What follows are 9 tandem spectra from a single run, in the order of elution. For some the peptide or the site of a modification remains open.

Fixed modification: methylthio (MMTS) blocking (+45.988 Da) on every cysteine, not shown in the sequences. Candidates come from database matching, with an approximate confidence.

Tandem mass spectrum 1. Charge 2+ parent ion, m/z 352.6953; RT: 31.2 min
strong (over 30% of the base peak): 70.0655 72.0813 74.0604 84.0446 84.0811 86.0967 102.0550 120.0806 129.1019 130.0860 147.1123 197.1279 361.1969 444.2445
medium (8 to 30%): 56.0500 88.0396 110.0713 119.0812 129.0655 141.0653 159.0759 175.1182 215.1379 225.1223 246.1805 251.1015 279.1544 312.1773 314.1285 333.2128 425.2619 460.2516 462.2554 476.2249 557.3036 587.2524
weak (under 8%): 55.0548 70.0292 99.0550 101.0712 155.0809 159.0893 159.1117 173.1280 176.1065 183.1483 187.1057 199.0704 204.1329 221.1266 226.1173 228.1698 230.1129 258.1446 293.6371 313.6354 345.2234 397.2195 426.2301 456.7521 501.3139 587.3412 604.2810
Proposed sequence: none found

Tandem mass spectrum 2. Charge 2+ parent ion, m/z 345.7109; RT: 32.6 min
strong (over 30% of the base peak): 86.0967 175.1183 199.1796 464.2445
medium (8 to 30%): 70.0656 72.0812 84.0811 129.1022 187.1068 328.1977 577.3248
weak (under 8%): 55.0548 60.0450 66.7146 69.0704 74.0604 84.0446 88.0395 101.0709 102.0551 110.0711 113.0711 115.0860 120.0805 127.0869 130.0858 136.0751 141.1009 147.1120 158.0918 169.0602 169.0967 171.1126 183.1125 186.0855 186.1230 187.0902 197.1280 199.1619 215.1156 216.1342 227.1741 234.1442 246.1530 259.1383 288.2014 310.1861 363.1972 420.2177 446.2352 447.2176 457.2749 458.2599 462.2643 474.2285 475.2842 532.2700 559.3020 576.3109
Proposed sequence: no peptide assigned

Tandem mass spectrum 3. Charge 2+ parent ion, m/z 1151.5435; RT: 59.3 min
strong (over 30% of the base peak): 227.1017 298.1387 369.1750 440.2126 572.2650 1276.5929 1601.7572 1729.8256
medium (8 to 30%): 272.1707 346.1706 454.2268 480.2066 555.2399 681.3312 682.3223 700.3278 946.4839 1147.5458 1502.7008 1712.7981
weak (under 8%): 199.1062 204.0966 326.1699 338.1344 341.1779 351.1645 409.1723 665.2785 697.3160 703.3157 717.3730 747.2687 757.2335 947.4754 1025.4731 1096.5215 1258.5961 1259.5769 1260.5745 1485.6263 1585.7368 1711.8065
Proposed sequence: no peptide assigned

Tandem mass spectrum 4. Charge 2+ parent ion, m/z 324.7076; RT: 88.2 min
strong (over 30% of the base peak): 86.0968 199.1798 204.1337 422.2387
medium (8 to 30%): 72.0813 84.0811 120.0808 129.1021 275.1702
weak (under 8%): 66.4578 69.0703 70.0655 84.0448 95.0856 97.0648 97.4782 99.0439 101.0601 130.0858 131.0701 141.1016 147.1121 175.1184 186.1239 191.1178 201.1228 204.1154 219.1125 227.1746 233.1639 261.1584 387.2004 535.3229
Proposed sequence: unknown

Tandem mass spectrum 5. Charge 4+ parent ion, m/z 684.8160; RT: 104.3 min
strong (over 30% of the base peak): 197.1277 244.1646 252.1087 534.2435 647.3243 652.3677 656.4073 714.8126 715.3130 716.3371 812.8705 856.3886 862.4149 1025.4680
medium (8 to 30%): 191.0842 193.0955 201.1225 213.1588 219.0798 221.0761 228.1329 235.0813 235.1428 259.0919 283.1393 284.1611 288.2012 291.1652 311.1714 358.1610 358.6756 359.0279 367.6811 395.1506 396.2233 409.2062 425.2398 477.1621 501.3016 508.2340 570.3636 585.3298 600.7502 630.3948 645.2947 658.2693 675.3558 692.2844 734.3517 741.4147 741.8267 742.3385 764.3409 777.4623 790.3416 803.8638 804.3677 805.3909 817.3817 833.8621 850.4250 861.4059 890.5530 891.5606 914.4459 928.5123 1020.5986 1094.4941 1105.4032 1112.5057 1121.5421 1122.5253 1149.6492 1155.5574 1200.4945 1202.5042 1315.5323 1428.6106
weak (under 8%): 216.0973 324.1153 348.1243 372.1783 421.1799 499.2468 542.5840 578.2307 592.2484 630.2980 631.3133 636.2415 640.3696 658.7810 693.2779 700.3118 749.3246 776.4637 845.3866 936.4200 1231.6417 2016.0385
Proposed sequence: none found

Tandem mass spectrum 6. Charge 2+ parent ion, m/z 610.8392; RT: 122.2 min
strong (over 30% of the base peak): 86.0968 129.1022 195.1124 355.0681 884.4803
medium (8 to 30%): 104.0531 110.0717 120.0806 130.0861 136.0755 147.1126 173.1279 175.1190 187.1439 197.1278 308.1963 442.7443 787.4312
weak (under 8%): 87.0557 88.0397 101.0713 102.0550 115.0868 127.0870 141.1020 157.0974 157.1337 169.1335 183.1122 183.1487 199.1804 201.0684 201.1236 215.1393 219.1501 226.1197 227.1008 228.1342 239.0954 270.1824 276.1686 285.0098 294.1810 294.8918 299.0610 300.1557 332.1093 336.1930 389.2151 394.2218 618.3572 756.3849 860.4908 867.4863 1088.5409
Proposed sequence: unknown

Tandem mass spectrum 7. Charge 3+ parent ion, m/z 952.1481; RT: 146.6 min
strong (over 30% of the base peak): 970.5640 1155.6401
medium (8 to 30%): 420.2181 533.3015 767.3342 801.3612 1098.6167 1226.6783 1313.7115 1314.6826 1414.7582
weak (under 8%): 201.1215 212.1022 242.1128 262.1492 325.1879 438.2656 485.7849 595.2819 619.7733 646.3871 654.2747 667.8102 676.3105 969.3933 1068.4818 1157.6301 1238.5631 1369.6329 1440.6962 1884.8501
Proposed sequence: no peptide assigned

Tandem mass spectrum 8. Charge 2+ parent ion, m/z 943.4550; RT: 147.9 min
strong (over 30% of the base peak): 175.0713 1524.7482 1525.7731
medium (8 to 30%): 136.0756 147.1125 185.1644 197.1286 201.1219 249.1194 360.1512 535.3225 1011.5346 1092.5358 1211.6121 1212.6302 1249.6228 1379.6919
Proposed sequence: unassigned

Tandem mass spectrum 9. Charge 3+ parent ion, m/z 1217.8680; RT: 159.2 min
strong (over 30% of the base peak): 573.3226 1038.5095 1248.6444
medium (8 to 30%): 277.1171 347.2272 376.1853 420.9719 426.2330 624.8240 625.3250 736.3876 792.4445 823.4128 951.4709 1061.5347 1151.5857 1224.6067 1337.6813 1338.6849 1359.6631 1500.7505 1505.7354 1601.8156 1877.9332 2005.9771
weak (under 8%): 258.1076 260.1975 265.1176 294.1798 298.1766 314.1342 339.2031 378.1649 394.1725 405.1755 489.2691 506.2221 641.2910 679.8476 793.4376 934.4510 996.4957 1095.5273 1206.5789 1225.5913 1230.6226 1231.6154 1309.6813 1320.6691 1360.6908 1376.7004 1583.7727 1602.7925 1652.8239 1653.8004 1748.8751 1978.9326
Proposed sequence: no peptide assigned

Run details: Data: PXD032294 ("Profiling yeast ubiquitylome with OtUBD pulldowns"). The analysed material came from Saccharomyces cerevisiae. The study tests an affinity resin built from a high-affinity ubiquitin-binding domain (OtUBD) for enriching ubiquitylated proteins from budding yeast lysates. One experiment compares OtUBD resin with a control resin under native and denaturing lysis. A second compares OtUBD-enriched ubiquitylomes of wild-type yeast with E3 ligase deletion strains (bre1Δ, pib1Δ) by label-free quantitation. Sample conditions: material: whole cell lysate, affinity pulldown eluate; medium: YPD; time: mid-exponential phase. The peptides result from digestion with trypsin. For these measurements the instrument was Q Exactive.